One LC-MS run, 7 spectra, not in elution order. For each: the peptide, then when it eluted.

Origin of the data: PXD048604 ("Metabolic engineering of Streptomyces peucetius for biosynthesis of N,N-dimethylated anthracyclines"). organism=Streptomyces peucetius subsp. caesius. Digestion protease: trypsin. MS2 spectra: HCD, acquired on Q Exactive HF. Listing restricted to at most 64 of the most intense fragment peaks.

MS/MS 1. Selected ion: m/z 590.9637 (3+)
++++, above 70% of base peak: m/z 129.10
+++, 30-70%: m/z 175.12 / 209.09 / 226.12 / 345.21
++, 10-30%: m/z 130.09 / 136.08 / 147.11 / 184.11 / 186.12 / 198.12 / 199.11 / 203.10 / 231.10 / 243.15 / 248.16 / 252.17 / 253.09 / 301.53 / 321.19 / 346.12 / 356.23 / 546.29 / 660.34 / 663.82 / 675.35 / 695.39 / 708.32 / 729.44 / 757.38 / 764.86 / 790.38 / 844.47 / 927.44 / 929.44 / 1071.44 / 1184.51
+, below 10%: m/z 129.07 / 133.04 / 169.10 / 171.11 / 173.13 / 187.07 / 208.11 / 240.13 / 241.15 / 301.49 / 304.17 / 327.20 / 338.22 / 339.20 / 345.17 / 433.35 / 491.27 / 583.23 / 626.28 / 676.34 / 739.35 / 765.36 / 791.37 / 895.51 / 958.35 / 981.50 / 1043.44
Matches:
1) NKLGGTC[Carbamidomethyl]LHN[Deamidated]GC[Carbamidomethyl]IPTK, confident, 98%
Labelled peaks: 147.11 y1, 248.16 y2, 345.21 y3, 675.35 y6, 790.38 y7, 927.44 y8, 708.32 y13^2, 764.86 y14^2, 243.15 b2, 356.23 b3, 981.50 b9, 129.10 y1-H2O, 130.09 y1-NH3, 327.20 y3-H2O, 226.12 b2-NH3, 338.22 b3-H2O, 339.20 b3-NH3, 198.12 b4-H2O^2, 133.04 imm C(cam)
tR = 27.4 min

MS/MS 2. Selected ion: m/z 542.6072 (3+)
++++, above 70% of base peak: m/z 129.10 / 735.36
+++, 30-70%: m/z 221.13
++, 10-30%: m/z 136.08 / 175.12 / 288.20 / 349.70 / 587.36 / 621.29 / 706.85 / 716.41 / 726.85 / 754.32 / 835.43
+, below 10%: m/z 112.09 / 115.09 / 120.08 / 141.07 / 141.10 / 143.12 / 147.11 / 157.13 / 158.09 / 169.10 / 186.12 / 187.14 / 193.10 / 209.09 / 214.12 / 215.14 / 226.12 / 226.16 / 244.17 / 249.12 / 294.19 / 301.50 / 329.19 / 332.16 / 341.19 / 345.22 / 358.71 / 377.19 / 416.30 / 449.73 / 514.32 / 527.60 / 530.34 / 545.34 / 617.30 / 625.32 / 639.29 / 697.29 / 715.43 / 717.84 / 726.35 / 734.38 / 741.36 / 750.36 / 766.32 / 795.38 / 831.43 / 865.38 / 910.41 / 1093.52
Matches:
1) [Carbamidomethyl]-VGYRFDDEGNKIR, fairly confident, 85%
2) none of these, doubtful, 15%
Labelled peaks: 175.12 y1, 288.20 y2, 416.30 y3, 530.34 y4, 587.36 y5, 294.19 y5^2, 716.41 y6, 358.71 y6^2, 831.43 y7, 1093.52 y9, 625.32 y10^2, 706.85 y11^2, 735.36 y12^2, 214.12 b2, 795.38 b6, 910.41 b7, 726.35 b12^2, 158.09 y1-NH3, 349.70 y6-H2O^2, 726.85 y12-NH3^2, 332.16 b5-NH3^2, 717.84 b12-NH3^2, 129.10 a1, 186.12 a2, 377.19 internal GYR, 112.09 imm R-NH3, 120.08 imm F, 136.08 imm Y
tR = 28.9 min

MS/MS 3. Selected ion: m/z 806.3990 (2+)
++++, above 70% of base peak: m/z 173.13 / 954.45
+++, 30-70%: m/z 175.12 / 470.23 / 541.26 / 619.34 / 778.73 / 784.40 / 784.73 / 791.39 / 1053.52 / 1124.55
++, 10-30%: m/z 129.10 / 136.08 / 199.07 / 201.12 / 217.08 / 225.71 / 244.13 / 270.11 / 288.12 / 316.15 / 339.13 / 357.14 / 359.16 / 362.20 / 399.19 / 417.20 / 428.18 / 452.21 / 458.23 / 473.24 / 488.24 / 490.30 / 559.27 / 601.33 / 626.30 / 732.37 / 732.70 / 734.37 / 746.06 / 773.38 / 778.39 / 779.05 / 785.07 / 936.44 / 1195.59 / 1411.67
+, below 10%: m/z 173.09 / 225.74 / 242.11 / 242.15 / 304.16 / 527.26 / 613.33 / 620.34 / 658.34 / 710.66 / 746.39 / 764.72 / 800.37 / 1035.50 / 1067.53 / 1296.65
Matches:
1) SIDTAAVYGN[Deamidated]EKGTGK, confident, 99%
Labelled peaks: 362.20 y4, 490.30 y5, 619.34 y6, 734.37 y7, 791.39 y8, 954.45 y9, 1053.52 y10, 527.26 y10^2, 1124.55 y11, 1195.59 y12, 1296.65 y13, 1411.67 y14, 201.12 b2, 316.15 b3, 417.20 b4, 488.24 b5, 559.27 b6, 658.34 b7, 129.10 y1-H2O, 601.33 y6-H2O, 773.38 y8-H2O, 936.44 y9-H2O, 1035.50 y10-H2O, 399.19 b4-H2O, 470.23 b5-H2O, 541.26 b6-H2O, 173.13 a2, 173.09 internal TA, 199.07 internal DT-H2O, 217.08 internal DT, 242.15 internal AAV, 244.13 internal TAA, 270.11 internal DTA-H2O, 288.12 internal DTA, 359.16 internal DTAA, 136.08 imm Y
tR = 26.7 min

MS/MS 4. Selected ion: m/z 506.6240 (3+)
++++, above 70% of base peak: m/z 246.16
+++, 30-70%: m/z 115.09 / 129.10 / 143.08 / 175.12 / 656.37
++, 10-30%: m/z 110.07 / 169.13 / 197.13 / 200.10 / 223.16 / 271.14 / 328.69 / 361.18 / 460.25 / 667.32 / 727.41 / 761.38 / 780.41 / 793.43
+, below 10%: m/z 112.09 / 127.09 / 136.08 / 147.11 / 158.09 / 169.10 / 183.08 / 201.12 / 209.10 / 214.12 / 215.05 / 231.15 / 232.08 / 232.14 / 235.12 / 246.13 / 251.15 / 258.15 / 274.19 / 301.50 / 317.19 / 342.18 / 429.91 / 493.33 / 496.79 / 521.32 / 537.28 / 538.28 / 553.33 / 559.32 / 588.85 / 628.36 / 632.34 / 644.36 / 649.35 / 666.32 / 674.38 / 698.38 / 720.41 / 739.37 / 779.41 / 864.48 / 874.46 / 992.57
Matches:
1) AAAQALKAHPVVN[Deamidated]AR, confident, 99%
Labelled peaks: 175.12 y1, 246.16 y2, 361.18 y3, 460.25 y4, 559.32 y5, 656.37 y6, 328.69 y6^2, 793.43 y7, 864.48 y8, 992.57 y9, 496.79 y9^2, 553.33 y10^2, 588.85 y11^2, 143.08 b2, 214.12 b3, 342.18 b4, 158.09 y1-NH3, 644.36 y12-NH3^2, 115.09 a2, 169.13 internal PV-CO, 197.13 internal PV, 200.10 internal AQ, 209.10 internal AH, 235.12 internal HP, 271.14 internal AAQ, 110.07 imm H, 112.09 imm R-NH3
tR = 23.7 min

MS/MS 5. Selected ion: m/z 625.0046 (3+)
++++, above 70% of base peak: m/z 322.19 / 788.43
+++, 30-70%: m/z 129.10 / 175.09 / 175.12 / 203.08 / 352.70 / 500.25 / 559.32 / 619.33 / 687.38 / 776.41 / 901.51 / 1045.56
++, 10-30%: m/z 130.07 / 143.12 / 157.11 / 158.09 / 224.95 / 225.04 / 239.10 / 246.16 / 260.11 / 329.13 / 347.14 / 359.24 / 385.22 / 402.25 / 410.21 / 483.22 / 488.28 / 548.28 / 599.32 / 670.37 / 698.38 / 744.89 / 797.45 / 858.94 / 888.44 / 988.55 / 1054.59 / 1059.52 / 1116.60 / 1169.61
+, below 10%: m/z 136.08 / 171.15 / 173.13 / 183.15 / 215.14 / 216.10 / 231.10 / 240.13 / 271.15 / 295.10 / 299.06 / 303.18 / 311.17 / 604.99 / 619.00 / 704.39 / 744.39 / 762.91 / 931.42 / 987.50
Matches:
1) RLN[Deamidated]DVVVKEDRPEFR, confident, 98%
Labelled peaks: 175.12 y1, 322.19 y2, 548.28 y4, 704.39 y5, 352.70 y5^2, 410.21 y6^2, 687.38 y11^2, 744.89 y12^2, 858.94 y14^2, 385.22 b3, 500.25 b4, 599.32 b5, 698.38 b6, 797.45 b7, 1054.59 b9, 1169.61 b10, 776.41 b13^2, 157.11 y1-H2O, 158.09 y1-NH3, 931.42 y7-NH3, 1059.52 y8-NH3, 483.22 b4-NH3, 619.00 parent-H2O^3, 619.33 parent-NH3^3
tR = 32.9 min

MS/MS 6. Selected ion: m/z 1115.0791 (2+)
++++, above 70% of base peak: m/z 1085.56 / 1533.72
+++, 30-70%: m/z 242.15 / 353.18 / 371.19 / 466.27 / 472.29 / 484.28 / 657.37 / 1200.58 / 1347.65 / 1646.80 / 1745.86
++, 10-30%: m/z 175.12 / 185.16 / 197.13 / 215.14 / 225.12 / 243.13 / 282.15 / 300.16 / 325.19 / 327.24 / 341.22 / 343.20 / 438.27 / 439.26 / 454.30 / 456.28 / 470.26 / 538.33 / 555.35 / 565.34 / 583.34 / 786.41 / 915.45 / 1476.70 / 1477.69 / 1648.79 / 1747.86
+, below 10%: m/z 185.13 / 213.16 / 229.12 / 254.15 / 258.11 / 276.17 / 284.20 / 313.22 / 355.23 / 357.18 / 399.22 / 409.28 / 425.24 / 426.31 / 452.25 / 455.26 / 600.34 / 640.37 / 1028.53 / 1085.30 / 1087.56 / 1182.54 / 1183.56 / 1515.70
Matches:
1) EIGAIVLGEFN[Deamidated]GIEEGQPVTR, confident, 99%
Labelled peaks: 175.12 y1, 276.17 y2, 472.29 y4, 600.34 y5, 657.37 y6, 786.41 y7, 915.45 y8, 1028.53 y9, 1085.56 y10, 1200.58 y11, 1347.65 y12, 1476.70 y13, 1533.72 y14, 1646.80 y15, 1745.86 y16, 243.13 b2, 300.16 b3, 371.19 b4, 484.28 b5, 583.34 b6, 455.26 y4-NH3, 1183.56 y11-NH3, 1515.70 y14-H2O, 225.12 b2-H2O, 282.15 b3-H2O, 353.18 b4-H2O, 466.27 b5-H2O, 565.34 b6-H2O, 215.14 a2, 343.20 a4, 456.28 a5, 555.35 a6, 185.13 internal AI, 185.16 internal IV-CO, 197.13 internal PV, 213.16 internal IV, 242.15 internal IGA, 284.20 internal AIV, 325.19 internal QPV, 341.22 internal GAIV, 355.23 internal IGAI, 399.22 internal VLGE
tR = 60.2 min

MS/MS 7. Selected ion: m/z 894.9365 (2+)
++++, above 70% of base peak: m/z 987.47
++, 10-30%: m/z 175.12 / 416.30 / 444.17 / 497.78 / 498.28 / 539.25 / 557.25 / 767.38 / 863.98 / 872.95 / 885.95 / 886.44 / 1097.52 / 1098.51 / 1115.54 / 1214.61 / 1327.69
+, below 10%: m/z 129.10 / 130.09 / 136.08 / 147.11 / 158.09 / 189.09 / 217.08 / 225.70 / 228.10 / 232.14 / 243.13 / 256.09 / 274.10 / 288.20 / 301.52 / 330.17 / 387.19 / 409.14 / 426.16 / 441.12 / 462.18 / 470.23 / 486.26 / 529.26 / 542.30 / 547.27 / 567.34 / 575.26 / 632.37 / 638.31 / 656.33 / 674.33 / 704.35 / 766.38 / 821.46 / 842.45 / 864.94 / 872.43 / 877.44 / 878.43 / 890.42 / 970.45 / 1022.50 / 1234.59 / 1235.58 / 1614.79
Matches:
1) STGSELVQPGEELTEGR, confident, 99%
Labelled peaks: 175.12 y1, 232.14 y2, 704.35 y6, 890.42 y8, 987.47 y9, 1115.54 y10, 1214.61 y11, 1327.69 y12, 189.09 b2, 462.18 b5, 575.26 b6, 674.33 b7, 158.09 y1-NH3, 970.45 y9-NH3, 1097.52 y10-H2O, 1098.51 y10-NH3, 228.10 b3-H2O, 444.17 b5-H2O, 557.25 b6-H2O, 656.33 b7-H2O, 547.27 a6, 217.08 internal SE, 243.13 internal EL, 256.09 internal GSE-H2O, 274.10 internal GSE, 330.17 internal SEL, 387.19 internal GSEL
tR = 39.1 min